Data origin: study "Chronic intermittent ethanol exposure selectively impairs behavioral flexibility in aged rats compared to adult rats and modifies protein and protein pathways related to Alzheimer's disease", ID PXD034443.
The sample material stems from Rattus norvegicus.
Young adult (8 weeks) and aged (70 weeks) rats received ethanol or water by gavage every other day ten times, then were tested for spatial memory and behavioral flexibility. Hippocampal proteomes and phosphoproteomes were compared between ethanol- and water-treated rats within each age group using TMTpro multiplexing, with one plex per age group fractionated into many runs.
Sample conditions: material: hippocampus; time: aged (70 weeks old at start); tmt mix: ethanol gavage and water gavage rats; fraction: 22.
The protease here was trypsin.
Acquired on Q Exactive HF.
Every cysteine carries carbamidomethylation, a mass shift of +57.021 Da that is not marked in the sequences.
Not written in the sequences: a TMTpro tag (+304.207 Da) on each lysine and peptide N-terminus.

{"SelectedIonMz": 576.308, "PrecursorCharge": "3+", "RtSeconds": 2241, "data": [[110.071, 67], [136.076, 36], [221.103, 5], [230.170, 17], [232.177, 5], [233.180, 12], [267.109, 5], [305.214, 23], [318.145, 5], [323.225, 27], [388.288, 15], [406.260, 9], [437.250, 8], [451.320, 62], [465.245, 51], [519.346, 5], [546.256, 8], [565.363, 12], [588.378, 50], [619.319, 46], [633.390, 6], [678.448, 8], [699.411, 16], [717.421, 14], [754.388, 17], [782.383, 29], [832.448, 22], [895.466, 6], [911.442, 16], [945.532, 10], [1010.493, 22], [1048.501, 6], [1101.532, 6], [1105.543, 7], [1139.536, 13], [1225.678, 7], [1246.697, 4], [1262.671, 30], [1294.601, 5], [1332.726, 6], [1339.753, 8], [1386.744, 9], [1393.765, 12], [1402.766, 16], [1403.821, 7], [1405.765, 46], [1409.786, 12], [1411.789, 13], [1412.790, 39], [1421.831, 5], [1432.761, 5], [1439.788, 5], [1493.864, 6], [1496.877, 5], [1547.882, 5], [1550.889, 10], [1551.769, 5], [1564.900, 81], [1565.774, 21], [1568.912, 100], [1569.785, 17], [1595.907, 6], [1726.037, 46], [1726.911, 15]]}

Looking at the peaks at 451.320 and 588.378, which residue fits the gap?
It works out to 137.058, which fits histidine (H) (residue mass 137.059).

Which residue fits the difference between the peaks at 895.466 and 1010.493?
The gap amounts to 115.027; the matching residue is aspartate (D) at residue mass 115.027.

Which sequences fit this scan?
- CPGYLDEHK (confidence 0.99)

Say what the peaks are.
451.320 (y1) | 588.378 (y2) | 717.421 (y3) | 832.448 (y4) | 945.532 (y5) | 1262.671 (y8) | 465.245 (b1) | 619.319 (b3) | 782.383 (b4) | 895.466 (b5) | 1010.493 (b6) | 1139.536 (b7) | 699.411 (y3-H2O) | 437.250 (a1) | 754.388 (a4) | 1726.911 (precursor) | 318.145 (internal PGY) | 546.256 (internal PGYLD) | 110.071 (imm H) | 136.076 (imm Y) | 305.214 (tag ion)